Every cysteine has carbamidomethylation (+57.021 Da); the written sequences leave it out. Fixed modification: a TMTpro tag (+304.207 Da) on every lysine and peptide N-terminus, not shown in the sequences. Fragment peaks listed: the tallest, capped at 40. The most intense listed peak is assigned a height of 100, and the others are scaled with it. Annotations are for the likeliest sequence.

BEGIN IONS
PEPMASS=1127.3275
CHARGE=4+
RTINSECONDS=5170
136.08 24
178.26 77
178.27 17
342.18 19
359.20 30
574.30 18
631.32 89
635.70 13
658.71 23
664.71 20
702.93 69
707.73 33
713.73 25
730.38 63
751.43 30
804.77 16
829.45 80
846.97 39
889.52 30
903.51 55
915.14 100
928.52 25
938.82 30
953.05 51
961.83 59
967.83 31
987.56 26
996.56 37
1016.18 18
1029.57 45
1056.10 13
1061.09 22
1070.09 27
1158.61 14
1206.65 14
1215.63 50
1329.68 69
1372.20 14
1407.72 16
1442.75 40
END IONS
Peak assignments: [(359.20, "y(3)"), (574.30, "y(6)"), (631.32, "y(7)"), (730.38, "y(8)"), (829.45, "y(9)"), (928.52, "y(10)"), (1029.57, "y(11)"), (1158.61, "y(12)"), (1215.63, "y(13)"), (1329.68, "y(14)"), (1442.75, "y(15)"), (702.93, "b(7)(2+)"), (846.97, "b(10)(2+)"), (903.51, "b(11)(2+)"), (953.05, "b(12)(2+)"), (635.70, "b(12)(3+)"), (996.56, "b(13)(2+)"), (664.71, "b(13)(3+)"), (1070.09, "b(14)(2+)"), (713.73, "b(14)(3+)"), (751.43, "b(15)(3+)"), (1206.65, "b(16)(2+)"), (804.77, "b(16)(3+)"), (1372.20, "b(19)(2+)"), (915.14, "b(19)(3+)"), (1407.72, "b(20)(2+)"), (938.82, "b(20)(3+)"), (967.83, "b(21)(3+)"), (342.18, "y(3)-NH3"), (987.56, "b(13)-H2O(2+)"), (1061.09, "b(14)-H2O(2+)"), (136.08, "imm. Y")]
Candidate sequences:
  RLGKPEDCAGIVSFLCSEDASYINGETVVVGGGTPSR: firm
Error: -0.2 ppm | Matched intensity: 82% | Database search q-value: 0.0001 | Organism: Mus musculus | Precursor neutral mass: 4505.281 Da | Order not shown by the fragments: R1-D7, C8-G10, S17-D19, G32-T34, P35-R37

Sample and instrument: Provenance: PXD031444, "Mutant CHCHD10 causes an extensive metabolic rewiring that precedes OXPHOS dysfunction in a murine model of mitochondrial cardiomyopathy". Sample from Mus musculus. Conditions of this sample: material: heart. The protease used was trypsin. Fragmentation: HCD; instrument: Orbitrap Fusion Lumos.